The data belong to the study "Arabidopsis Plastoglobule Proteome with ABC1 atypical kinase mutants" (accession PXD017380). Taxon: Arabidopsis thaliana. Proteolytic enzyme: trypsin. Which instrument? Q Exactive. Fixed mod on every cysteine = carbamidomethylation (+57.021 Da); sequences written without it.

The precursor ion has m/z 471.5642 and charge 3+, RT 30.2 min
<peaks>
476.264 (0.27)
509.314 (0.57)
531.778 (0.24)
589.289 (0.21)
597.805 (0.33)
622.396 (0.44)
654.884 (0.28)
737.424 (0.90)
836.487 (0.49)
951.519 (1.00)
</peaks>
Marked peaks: 951.519 [y8], 737.424 [y6], 509.314 [y4], 836.487 [y7], 622.396 [y5], 597.805 [y10(2+)], 476.264 [y8(2+)], 531.778 [y9-H2O(2+)], 589.289 [y10-NH3(2+)]
Proposed peptides:
1. SMNEDVDLSFKK (firm, 99%)
Molecular formula: C60H97N15O22S
Monoisotopic mass: 1411.6653 Da
Precursor error: +3.8 ppm
Cleavages seen: 6 of 11
Measured neutral mass: 1411.671 Da
Stretches of unproven order: S1-M2, N3-E4, S9-K12